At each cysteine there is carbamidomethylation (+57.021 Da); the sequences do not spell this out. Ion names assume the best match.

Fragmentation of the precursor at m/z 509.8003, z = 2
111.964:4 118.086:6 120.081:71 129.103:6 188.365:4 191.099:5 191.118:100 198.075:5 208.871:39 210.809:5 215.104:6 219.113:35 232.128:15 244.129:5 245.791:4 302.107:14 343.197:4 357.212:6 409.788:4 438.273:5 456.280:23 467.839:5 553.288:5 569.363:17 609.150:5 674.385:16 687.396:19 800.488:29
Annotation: 118.086: y(1) | 120.081: imm(F) | 191.118: a(2) | 215.104: y(2)-NH3 | 219.113: b(2) | 232.128: y(2) | 244.129: int DK | 343.197: int DKV | 357.212: int LDK | 456.280: int LDKV | 674.385: b(6) | 687.396: y(6) | 800.488: y(7)
Sequence: AFLDKVINV
Posterior probability: 0.99
Modifications: none; Chemical formula: C48H79N11O13; Calculated mass: 1017.5859 Da; Share of listed intensity explained: 73%; Backbone bonds with an ion: 5 of 8

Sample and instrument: Sample conditions: organism: Liquorilactobacillus hordei; strain: TMW 1.1822; material: whole culture cells; treatment: none (single culture); time: 10 hour; medium: water kefir medium. Protein digestion was performed with trypsin. Data were collected with HCD fragmentation on Q Exactive HF.